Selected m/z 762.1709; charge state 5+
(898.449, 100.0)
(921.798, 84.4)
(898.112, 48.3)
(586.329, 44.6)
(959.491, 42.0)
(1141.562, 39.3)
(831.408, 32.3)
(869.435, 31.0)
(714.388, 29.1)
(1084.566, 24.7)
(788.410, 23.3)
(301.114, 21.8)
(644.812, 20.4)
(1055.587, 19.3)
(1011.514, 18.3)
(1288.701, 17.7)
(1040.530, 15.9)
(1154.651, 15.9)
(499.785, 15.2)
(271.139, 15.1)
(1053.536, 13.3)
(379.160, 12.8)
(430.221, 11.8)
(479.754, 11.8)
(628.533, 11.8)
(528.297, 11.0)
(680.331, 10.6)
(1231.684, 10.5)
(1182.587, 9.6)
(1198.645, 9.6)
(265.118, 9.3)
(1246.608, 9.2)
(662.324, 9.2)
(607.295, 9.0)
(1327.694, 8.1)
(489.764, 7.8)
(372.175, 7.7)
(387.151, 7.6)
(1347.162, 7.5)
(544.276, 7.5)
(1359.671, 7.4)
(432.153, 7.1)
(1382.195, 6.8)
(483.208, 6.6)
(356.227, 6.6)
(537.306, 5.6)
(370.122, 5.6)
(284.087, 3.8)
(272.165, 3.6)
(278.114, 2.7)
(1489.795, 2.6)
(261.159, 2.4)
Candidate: NADMQEELIASLEEQLKLNGEQSEEHSASAPRPR
Conf.: probable, 90%
Formula: C157H256N48O60S
Explained intensity: 45%
Bonds covered: 9 of 33
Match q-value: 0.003
Measured neutral mass: 3805.818 Da
Residues the ladder does not order: N1-D3, Q5-L8, S11-L12, E13-Q15, L16-Q22, S23-E25, H26-R34
Marked peaks:
y24+++ isotope	898.449
y25+++	921.798
y24+++	898.112
y26+++	959.491
y22+++	831.408
b3	301.114
y19++	1053.536
y22++	1246.608
y12++	662.324
y9++	489.764
internal EEL	372.175
internal QEE	387.151
b4	432.153
y25++	1382.195
internal KLN	356.227
b3-NH3	284.087

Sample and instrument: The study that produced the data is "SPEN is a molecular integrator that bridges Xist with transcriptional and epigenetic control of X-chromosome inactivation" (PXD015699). The analysed material came from Mus musculus. Digestion was done with trypsin. Mass spectrometer Q Exactive HF-X, fragmentation HCD.